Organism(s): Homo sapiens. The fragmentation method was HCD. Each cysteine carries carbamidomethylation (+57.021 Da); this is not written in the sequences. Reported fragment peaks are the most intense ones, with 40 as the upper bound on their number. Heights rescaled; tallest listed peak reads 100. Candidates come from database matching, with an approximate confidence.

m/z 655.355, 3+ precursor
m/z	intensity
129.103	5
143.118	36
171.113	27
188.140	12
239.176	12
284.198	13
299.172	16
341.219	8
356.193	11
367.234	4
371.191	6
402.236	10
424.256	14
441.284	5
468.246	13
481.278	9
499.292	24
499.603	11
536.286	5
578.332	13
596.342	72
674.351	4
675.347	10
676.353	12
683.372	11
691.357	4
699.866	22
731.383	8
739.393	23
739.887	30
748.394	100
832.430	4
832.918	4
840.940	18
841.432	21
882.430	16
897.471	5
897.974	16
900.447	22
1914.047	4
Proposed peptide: GILGQPPNRPNHSPPPSAK (99%)
Formula: C86H138N28O25
Calculated mass: 1963.0388 Da
Matched intensity: 70%
Source protein: Neurexophilin-3 (NXPH3, O95157)
Protein's organism: Homo sapiens
Observed mass: 1963.043 Da
Residues the ladder does not order: G1-I2, P7-H12, P16-K19
What each peak is:
129.103	5	y1-H2O
143.118	36	a2
171.113	27	b2
188.140	12	unassigned
239.176	12	unassigned
284.198	13	b3
299.172	16	LGQ internal
341.219	8	b4
356.193	11	unassigned
367.234	4	unassigned
371.191	6	unassigned
402.236	10	y4
424.256	14	unassigned
441.284	5	unassigned
468.246	13	unassigned
481.278	9	y5-H2O
499.292	24	y5
499.603	11	unassigned
536.286	5	unassigned
578.332	13	y6-H2O
596.342	72	y6
674.351	4	unassigned
675.347	10	unassigned
676.353	12	b13-NH3++
683.372	11	y7
691.357	4	y13-NH3++
699.866	22	y13++
731.383	8	unassigned
739.393	23	y14-H2O++
739.887	30	y14-NH3++
748.394	100	y14++
832.430	4	y16-NH3++
832.918	4	unassigned
840.940	18	y16++
841.432	21	unassigned
882.430	16	unassigned
897.471	5	y17++
897.974	16	unassigned
900.447	22	unassigned
1914.047	4	unassigned